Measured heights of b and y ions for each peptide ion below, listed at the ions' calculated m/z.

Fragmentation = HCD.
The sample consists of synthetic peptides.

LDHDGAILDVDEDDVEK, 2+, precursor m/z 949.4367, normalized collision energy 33
'147.113' '31' y1
'229.118' '9' b2
'276.155' '30' y2
'366.177' '40' b3
'375.224' '19' y3
'475.733' '4' b9^2
'481.204' '31' b4
'490.251' '29' y4
'538.226' '19' b5
'605.278' '19' y5
'609.263' '100' b6
'722.347' '64' b7
'734.320' '25' y6
'835.381' '18' y15^2
'835.431' '7' b8
'849.347' '26' y7
'876.384' '3' b16^2
'948.416' '22' y8
'950.458' '28' b9
'1049.526' '14' b10
'1063.443' '34' y9
'1164.553' '6' b11
'1176.527' '54' y10
'1289.611' '30' y11
'1293.596' '3' b12
'1360.648' '11' y12
'1408.623' '4' b13
'1417.669' '30' y13
'1523.650' '19' b14
'1532.696' '21' y14
'1622.718' '4' b15
'1751.761' '3' b16

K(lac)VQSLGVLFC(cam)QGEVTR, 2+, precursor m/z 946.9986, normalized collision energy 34
'175.119' '100' y1
'300.192' '25' b2
'375.235' '18' y3
'428.250' '21' b3

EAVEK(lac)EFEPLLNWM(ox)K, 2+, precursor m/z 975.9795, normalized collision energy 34
'147.113' '22' y1
'201.087' '72' b2
'294.148' '31' y2
'300.155' '32' b3
'429.198' '16' b4
'480.228' '31' y3
'594.270' '61' y4
'629.314' '16' b5
'707.354' '24' y5
'758.357' '9' b6
'905.425' '14' b7
'917.491' '100' y7
'1046.534' '20' y8
'1193.602' '38' y9
'1322.645' '36' y10
'1522.761' '17' y11

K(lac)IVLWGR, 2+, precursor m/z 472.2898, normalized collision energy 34
'175.119' '17' y1
'232.140' '9' y2
'314.207' '14' b2
'413.276' '6' b3
'418.220' '14' y3
'531.304' '33' y4
'630.372' '100' y5
'743.456' '25' y6

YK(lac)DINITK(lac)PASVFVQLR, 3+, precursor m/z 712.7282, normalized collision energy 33
'175.119' '8' y1
'288.203' '5' y2
'364.187' '8' b2
'416.262' '3' y3
'479.214' '12' b3
'508.798' '6' y9^2
'515.330' '5' y4
'560.798' '1' b8^2
'592.298' '8' b4
'608.856' '2' y10^2
'662.398' '17' y5
'706.341' '11' b5
'761.467' '6' y6
'819.425' '16' b6
'848.499' '20' y7
'919.536' '11' y8
'920.472' '2' b7
'1016.589' '100' y9
'1120.589' '2' b8
'1216.705' '4' y10
'1317.753' '2' y11

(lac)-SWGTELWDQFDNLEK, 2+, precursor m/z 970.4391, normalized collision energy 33
'147.113' '41' y1
'276.155' '39' y2
'346.140' '34' b2
'389.239' '22' y3
'403.161' '75' b3
'503.282' '51' y4
'504.209' '34' b4
'618.309' '41' y5
'633.251' '16' b5
'746.336' '10' b6
'765.378' '31' y6
'893.436' '35' y7
'1008.463' '100' y8
'1194.543' '92' y9
'1307.627' '51' y10
'1436.669' '10' y11
'1537.717' '8' y12
'1594.738' '13' y13

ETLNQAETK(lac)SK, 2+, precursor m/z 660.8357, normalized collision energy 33
'147.113' '37' y1
'231.098' '43' b2
'234.145' '33' y2
'344.182' '3' b3
'434.261' '28' y3
'458.225' '6' b4
'535.309' '49' y4
'586.283' '5' b5
'664.351' '59' y5
'735.388' '100' y6
'863.447' '36' y7
'977.490' '67' y8
'1090.574' '19' y9

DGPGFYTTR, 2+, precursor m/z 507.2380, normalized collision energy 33
'173.056' '4' b2
'175.119' '12' y1
'270.108' '3' b3
'270.642' '1' y4^2
'276.167' '5' y2
'327.130' '5' b4
'344.177' '1' y5^2
'377.214' '22' y3
'421.214' '48' y7^2
'449.725' '1' y8^2
'474.198' '2' b5
'540.278' '76' y4
'687.346' '44' y5
'744.367' '100' y6
'841.420' '16' y7
'898.442' '1' y8

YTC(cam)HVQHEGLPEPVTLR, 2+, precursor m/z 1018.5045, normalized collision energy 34
'175.119' '100' y1
'585.372' '52' y5
'661.276' '26' b5
'789.335' '26' b6
'811.467' '55' y7
'981.573' '44' y9
'1110.615' '26' y10
'1247.674' '66' y11
'1375.733' '43' y12

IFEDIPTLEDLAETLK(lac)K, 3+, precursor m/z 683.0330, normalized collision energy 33
'147.113' '22' y1
'261.160' '31' b2
'347.229' '67' y2
'390.202' '8' b3
'460.313' '27' y3
'505.229' '65' b4
'561.361' '48' y4
'618.313' '43' b5
'690.403' '57' y5
'715.393' '9' y12^2
'761.440' '100' y6
'816.414' '15' b7
'874.524' '18' y7
'929.498' '7' b8
'989.551' '36' y8
'1058.540' '4' b9
'1118.594' '25' y9
'1173.567' '10' b10
'1231.678' '8' y10
'1332.726' '4' y11
'1429.778' '7' y12

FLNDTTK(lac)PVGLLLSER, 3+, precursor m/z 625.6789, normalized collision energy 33
'175.119' '17' y1
'261.160' '14' b2
'304.162' '5' y2
'375.203' '6' b3
'391.194' '25' y3
'490.230' '5' b4
'492.298' '9' y9^2
'504.278' '44' y4
'591.277' '8' b5
'592.356' '3' y10^2
'617.362' '37' y5
'692.325' '4' b6
'730.446' '12' y6
'787.467' '100' y7
'886.536' '18' y8
'892.441' '8' b7
'983.588' '79' y9
'1183.704' '3' y10
'1258.668' '2' b11

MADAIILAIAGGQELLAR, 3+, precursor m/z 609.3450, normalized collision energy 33
'175.119' '9' y1
'203.085' '5' b2
'246.156' '9' y2
'318.112' '7' b3
'359.240' '9' y3
'389.149' '11' b4
'393.727' '1' y7^2
'422.238' '1' y8^2
'457.756' '1' y9^2
'472.324' '13' y4
'502.233' '19' b5
'514.298' '1' y10^2
'601.367' '17' y5
'615.317' '27' b6
'728.401' '17' b7
'729.425' '9' y6
'786.447' '22' y7
'799.438' '17' b8
'843.468' '100' y8
'912.522' '1' b9
'914.505' '69' y9
'1027.589' '15' y10
'1098.627' '10' y11
'1211.711' '3' y12
'1324.795' '1' y13

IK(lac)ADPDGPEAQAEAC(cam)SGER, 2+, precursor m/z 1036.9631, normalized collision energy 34
'175.119' '17' y1
'314.207' '100' b2
'385.245' '38' b3
'448.215' '16' y4
'500.271' '44' b4
'1078.458' '24' y10
'1361.575' '41' y13